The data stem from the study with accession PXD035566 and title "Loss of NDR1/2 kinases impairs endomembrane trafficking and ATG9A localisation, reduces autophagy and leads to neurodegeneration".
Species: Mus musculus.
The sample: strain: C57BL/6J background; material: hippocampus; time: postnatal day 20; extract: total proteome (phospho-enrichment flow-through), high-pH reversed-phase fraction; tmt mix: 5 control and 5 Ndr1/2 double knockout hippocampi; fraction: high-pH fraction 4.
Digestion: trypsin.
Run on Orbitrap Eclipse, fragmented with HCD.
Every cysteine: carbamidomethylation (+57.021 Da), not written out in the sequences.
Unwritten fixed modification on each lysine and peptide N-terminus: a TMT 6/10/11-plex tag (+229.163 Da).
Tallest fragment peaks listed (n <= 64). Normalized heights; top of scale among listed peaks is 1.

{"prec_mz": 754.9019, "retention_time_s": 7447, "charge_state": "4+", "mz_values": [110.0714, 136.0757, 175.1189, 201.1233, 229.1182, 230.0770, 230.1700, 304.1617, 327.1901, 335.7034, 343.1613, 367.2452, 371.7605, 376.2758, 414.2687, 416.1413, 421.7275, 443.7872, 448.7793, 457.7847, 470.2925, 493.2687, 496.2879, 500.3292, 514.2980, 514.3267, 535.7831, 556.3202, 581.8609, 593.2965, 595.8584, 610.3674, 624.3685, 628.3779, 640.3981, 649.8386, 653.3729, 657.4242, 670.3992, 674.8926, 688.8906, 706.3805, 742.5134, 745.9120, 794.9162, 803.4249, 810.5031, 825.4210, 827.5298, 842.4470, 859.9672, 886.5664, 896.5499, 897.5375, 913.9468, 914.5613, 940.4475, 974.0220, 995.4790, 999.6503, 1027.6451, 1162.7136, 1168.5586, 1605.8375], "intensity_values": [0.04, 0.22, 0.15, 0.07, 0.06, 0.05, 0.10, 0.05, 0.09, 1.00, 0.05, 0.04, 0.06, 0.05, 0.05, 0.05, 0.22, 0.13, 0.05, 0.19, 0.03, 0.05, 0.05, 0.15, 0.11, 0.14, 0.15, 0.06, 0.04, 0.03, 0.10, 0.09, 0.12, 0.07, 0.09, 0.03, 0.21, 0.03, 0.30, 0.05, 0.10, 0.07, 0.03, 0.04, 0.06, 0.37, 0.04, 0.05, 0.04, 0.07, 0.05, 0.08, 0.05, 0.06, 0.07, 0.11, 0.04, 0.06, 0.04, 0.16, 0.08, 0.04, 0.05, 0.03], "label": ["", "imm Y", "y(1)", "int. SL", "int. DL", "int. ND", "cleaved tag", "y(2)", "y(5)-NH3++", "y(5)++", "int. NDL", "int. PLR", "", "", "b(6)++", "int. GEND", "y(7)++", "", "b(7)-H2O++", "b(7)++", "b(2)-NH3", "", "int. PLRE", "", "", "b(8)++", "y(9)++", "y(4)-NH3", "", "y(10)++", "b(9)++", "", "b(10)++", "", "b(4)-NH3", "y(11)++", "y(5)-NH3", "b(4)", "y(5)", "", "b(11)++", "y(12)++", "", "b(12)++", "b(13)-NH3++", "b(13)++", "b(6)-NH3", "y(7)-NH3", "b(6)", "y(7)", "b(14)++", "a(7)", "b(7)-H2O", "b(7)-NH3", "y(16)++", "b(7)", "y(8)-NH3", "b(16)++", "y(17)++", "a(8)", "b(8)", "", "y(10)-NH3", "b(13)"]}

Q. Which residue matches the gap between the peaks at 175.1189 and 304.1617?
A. A residue mass of 129.0426, that of glutamate (E), matches the observed gap of 129.0428.

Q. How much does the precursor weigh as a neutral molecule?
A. Computed: 3015.578 Da. Method: (m/z − 1.00728) × 4.

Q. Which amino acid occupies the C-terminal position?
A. Arginine [R].

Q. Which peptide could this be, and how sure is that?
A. RTLGLGSLYGENDLLDLDGDPLRER
Assignment confidence: firm
Alternative assignments: n/a

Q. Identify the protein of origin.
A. Rho guanine nucleotide exchange factor 11 (Arhgef11, Q68FM7), residues 463 to 487.

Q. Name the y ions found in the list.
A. y1, y2, y5, y7, y9, y10, y11, y12, y16 and y17.